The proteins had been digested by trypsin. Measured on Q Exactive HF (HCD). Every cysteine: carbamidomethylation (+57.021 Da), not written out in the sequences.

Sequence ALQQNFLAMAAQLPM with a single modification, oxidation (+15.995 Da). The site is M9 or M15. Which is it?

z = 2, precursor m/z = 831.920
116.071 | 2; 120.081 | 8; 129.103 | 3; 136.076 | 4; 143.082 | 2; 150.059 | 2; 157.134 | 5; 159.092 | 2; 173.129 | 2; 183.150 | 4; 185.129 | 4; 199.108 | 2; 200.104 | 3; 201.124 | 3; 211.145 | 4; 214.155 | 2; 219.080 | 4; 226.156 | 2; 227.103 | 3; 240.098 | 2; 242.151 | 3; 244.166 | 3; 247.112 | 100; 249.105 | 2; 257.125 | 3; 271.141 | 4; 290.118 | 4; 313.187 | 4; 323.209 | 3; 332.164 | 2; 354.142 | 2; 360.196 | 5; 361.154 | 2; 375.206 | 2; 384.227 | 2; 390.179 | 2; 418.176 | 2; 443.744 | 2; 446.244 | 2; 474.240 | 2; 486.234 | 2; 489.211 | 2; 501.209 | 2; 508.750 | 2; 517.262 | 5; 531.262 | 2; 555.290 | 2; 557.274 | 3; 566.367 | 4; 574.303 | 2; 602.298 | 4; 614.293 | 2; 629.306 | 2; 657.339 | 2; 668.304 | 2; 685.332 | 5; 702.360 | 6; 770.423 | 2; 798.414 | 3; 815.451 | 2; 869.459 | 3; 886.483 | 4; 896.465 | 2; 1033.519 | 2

The modified site is M9, giving ALQQNFLAM(+15.99)AAQLPM. The signal assigned to y1 at 150.059, y2 at 247.112 and y3 at 360.196 is compatible with M9 and not with M15.

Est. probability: 0.99
Annotation:
150.059,y1
247.112,y2
360.196,y3
185.129,b2
313.187,b3
555.290,b5
702.360,b6
815.451,b7
886.483,b8
1033.519,b9
685.332,b6-NH3
798.414,b7-NH3
869.459,b8-NH3
157.134,a2
143.082,int(AA)
183.150,int(LP-CO)
200.104,int(AQ)
211.145,int(LP)
214.155,int(LQ-CO)
219.080,int(AM(+15.99))
242.151,int(LQ)
257.125,int(QQ)
271.141,int(AAQ)
290.118,int(AM(+15.99)A)
332.164,int(LAM(+15.99))
361.154,int(AM(+15.99)AA)
375.206,int(NFL)
384.227,int(AAQL)
390.179,int(QNF)
418.176,int(M(+15.99)AAQ)
446.244,int(NFLA)
120.081,immonium F